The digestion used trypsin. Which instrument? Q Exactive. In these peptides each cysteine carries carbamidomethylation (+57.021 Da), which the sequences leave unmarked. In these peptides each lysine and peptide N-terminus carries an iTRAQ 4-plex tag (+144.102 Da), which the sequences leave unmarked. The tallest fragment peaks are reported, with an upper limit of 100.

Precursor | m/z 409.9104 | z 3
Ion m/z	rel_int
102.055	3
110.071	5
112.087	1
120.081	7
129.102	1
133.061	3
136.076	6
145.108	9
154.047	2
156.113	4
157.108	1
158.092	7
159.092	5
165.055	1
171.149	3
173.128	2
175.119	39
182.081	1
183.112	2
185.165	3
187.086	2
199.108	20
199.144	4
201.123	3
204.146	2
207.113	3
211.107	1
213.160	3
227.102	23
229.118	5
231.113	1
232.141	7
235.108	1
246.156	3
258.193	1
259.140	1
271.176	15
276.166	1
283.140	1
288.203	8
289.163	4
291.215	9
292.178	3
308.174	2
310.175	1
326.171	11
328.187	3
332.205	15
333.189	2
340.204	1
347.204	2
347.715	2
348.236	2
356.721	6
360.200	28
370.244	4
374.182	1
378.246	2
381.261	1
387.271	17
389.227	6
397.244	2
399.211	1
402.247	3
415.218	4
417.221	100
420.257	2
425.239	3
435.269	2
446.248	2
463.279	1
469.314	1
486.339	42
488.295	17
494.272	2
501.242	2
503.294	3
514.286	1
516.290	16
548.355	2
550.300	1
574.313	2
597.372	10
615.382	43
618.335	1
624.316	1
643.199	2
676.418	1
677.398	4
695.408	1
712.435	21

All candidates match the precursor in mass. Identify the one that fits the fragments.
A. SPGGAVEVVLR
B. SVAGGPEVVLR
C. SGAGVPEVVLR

It is C, SGAGVPEVVLR. Ion matches (b and y): 6 for A, 10 for B and 12 for C.

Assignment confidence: 0.99
Annotated peaks:
102.055: Imm-E
112.087: Imm-R-NH3
145.108: intact tag
157.108: y1-H2O
158.092: y1-NH3
171.149: int(VV-CO)
175.119: y1
185.165: int(VL-CO)
199.108: int(PE-CO)
199.144: int(VV)
201.123: int(EV-CO)
204.146: a1
211.107: int(EV-H2O)
213.160: int(VL)
227.102: int(PE)
229.118: int(EV)
232.141: b1
271.176: y2-NH3
288.203: y2
289.163: b2
310.175: int(EVV-H2O)
326.171: int(VPE)
328.187: int(EVV)
332.205: a3
347.715: y6-H2O++
356.721: y6++
360.200: b3
370.244: y3-NH3
387.271: y3
389.227: a4
399.211: b4-H2O
417.221: b4
425.239: int(VPEV)
469.314: y4-NH3
486.339: y4
488.295: a5
516.290: b5
597.372: y5-H2O
615.382: y5
695.408: y6-NH3
712.435: y6